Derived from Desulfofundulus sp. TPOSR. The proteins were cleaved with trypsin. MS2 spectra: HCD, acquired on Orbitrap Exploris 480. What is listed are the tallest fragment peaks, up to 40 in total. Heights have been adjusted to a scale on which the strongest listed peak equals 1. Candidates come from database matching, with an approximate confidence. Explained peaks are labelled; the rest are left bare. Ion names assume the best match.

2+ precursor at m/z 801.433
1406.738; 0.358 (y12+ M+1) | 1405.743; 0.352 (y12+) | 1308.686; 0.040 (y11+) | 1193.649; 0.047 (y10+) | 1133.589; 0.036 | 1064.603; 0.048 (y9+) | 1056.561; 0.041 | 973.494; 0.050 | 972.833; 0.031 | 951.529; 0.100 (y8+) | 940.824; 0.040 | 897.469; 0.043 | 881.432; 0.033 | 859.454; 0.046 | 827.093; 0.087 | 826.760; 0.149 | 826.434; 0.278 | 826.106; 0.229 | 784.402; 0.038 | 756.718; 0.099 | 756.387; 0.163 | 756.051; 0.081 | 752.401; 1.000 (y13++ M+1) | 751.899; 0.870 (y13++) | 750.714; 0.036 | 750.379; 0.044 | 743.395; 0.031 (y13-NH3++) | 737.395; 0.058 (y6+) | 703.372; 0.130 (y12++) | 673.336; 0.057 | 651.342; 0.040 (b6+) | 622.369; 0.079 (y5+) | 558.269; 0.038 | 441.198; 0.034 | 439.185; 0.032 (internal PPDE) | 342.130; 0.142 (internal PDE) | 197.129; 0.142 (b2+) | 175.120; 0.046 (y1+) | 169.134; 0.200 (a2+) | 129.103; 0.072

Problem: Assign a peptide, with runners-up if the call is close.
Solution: VPPDEITLDYVKGR
Conf.: almost certain, 99%

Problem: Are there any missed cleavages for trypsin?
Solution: 1 left uncut: after K12.

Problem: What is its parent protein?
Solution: 3-isopropylmalate dehydratase large subunit (leuC, A0A1M6E590, Desulfofundulus thermosubterraneus), residues 228 to 241.

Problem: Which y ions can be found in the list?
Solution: y1, y5, y6, y8, y9, y10, y11, y12 and y13.